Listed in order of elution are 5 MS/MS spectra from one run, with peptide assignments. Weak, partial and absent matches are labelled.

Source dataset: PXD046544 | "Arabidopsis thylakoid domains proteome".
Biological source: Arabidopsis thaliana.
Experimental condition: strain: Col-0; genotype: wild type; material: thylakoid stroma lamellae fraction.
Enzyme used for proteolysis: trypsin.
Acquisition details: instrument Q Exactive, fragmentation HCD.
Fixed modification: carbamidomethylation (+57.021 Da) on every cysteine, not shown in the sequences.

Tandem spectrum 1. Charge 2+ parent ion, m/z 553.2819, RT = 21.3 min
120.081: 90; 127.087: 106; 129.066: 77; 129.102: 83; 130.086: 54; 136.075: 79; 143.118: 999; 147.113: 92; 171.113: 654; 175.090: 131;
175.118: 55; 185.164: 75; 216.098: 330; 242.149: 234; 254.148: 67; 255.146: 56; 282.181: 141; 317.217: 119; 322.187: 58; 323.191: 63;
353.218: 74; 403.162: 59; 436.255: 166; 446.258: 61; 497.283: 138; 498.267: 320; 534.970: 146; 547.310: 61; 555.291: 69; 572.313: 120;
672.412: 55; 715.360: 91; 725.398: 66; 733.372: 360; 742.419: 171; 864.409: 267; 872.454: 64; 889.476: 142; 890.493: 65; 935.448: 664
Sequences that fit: {"AVAMS(+27.99)ATEGLK": "high, 85%"}
Assigned peaks: {"a2": 143.118, "y9": 935.448, "b2": 171.113, "y7": 733.372, "y8": 864.409, "b3": 242.149, "y3": 317.217, "y1": 147.113, "y7-H2O": 715.360, "y1-H2O": 129.102, "y4": 446.258, "y5": 547.310, "y1-NH3": 130.086}

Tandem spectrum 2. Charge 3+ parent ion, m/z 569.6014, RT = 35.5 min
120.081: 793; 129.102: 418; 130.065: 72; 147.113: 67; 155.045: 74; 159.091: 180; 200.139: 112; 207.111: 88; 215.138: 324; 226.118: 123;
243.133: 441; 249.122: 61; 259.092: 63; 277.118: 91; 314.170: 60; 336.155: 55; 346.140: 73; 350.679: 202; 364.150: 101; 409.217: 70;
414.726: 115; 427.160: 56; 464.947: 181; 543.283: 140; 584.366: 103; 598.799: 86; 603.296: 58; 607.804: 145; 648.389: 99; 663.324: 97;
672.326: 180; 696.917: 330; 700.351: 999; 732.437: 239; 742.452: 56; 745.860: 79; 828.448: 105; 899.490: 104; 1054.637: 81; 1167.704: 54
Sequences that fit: {"TS(+27.99)FEEWAKPGHFSR": "low, 40%", "(+27.99)-TSFEEWAKPGHFSR": "very low, 35%", "T(+27.99)SFEEWAKPGHFSR": "very low, 15%"}
Too few site-determining ions to place the modification firmly.
Assigned peaks (top candidate): {"y6": 700.351, "imm. F": 120.081, "y6++": 350.679, "y11++": 672.326, "imm. W": 159.091, "y10++": 607.804, "y9++": 543.283, "y7++": 414.726, "internal AK": 200.139, "y7": 828.448, "y8": 899.490, "b3": 364.150, "y11-H2O++": 663.324, "internal FE": 277.118, "y10-H2O++": 598.799, "y12++": 745.860, "b3-H2O": 346.140, "y3": 409.217, "internal EE": 259.092, "internal FE-CO": 249.122, "y5": 603.296, "a3": 336.155}

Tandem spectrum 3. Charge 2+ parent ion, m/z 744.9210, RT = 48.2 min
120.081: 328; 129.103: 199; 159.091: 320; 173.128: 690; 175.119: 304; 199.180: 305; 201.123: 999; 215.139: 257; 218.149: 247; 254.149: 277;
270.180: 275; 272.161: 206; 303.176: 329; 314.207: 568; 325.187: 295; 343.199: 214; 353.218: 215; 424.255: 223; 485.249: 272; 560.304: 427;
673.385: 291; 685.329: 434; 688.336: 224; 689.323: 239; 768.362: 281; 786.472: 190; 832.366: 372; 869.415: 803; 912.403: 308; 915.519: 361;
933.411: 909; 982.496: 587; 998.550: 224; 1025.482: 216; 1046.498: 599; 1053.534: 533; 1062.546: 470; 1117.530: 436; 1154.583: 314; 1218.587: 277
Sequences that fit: {"TVLIM(+15.99)ELINN(+0.98)IAK": "low, 55%", "TVLIM(+15.99)ELIN(+0.98)NIAK": "low, 45%"}
Too few site-determining ions to place the modification firmly.
Assigned peaks (top candidate): {"b2": 201.123, "a2": 173.128, "b3": 314.207, "y9": 1062.546, "y5": 560.304, "y8": 915.519, "y6": 673.385, "y2": 218.149, "y9-CH4SO": 998.550, "y1-H2O": 129.103, "y7": 786.472}

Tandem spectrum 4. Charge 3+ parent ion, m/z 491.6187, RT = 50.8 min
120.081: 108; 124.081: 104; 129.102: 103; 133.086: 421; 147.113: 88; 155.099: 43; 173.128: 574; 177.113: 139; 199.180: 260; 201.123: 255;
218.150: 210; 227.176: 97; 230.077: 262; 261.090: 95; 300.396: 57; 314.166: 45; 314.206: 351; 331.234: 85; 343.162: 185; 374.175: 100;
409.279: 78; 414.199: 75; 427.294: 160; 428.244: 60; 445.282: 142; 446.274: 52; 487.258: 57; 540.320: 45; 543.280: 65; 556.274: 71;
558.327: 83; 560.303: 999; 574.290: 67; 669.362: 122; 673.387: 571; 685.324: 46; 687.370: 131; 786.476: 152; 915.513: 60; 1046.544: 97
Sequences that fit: {"TVLIMELIN(+0.98)NIAK": "high, 95%", "TVLIMELINN(+0.98)IAK": "very low, 5%"}
Too few site-determining ions to place the modification firmly.
Assigned peaks (top candidate): {"y5": 560.303, "a2": 173.128, "y6": 673.387, "b3": 314.206, "internal N(+0.98)N": 230.077, "internal LI-CO": 199.180, "b2": 201.123, "y2": 218.150, "internal IN(+0.98)N": 343.162, "b4": 427.294, "y7": 786.476, "y4": 445.282, "b6": 687.370, "b6-H2O": 669.362, "y1-H2O": 129.102, "internal IME": 374.175, "y9": 1046.544, "internal LI": 227.176, "internal ME": 261.090, "y1": 147.113, "y3": 331.234, "b5": 558.327, "b4-H2O": 409.279, "internal N(+0.98)NIA": 414.199, "y5-NH3": 543.280, "y8": 915.513, "y4-NH3": 428.244, "internal LIME": 487.258, "b5-H2O": 540.320}

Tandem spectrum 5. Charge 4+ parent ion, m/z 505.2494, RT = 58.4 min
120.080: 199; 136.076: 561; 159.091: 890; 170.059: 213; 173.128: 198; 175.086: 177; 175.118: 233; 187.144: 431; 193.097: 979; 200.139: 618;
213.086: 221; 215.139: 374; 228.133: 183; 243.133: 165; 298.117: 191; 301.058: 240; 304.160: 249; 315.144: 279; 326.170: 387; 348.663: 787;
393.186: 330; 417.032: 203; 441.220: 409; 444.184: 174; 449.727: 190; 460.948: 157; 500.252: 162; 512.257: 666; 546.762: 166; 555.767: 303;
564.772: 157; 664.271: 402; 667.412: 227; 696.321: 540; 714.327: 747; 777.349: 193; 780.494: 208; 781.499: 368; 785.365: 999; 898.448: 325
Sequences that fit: {"GYWQELIETLAW(+15.99)AHER": "high, 90%"}
Assigned peaks: {"y6": 785.365, "a2": 193.097, "imm. W": 159.091, "y5-H2O++": 348.663, "y5": 714.327, "y4": 512.257, "imm. Y": 136.076, "y5-H2O": 696.321, "internal TL-CO": 187.144, "y3": 441.220, "b5": 664.271, "internal TL": 215.139, "y6++": 393.186, "y7": 898.448, "y9-H2O++": 555.767, "internal WQ": 315.144, "y2": 304.160, "y1": 175.118, "b6": 777.349, "y7++": 449.727, "internal WQE": 444.184, "internal EL": 243.133, "y8++": 500.252, "y9++": 564.772}